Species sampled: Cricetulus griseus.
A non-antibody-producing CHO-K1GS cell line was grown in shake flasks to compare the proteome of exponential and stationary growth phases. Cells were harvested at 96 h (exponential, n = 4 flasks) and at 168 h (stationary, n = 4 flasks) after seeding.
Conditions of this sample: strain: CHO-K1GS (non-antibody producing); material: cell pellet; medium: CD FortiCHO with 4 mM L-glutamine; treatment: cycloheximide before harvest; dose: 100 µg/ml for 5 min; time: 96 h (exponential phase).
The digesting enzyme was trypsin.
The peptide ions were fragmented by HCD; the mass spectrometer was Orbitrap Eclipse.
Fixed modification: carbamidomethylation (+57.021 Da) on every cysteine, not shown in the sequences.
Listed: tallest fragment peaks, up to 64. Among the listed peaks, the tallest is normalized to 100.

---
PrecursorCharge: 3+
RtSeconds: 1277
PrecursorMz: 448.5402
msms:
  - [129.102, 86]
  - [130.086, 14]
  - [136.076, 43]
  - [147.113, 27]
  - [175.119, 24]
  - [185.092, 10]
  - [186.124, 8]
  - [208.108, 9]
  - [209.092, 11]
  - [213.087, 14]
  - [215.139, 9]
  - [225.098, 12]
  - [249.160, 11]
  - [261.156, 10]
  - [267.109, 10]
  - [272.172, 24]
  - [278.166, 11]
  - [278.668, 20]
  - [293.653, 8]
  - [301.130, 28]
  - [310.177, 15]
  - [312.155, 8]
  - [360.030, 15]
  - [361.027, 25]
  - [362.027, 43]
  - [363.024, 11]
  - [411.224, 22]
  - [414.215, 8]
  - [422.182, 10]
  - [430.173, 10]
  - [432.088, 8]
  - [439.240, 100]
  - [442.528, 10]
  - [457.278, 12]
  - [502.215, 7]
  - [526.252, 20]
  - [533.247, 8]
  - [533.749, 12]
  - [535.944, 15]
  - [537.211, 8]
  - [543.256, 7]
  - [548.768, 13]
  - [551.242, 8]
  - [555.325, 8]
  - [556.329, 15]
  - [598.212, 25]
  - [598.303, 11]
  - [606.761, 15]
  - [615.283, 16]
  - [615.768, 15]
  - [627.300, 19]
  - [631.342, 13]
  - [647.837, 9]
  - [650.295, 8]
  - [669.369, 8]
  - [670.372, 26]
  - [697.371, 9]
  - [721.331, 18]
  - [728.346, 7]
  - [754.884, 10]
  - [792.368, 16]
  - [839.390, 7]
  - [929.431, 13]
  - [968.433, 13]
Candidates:
1) IEGDHAALDCSR | 0.90
Modified residues: only the fixed ones
Theoretical neutral mass: 1342.5936 Da
Mass error: +3.9 ppm
Matched intensity: 14%
Annotation:
175.12 y(1)
215.14 a(2)
422.18 y(3)
537.21 y(4)
551.24 y(10)^2
606.76 y(11)-H2O^2
615.77 y(11)^2
650.30 y(5)
721.33 y(6)
792.37 y(7)
929.43 y(8)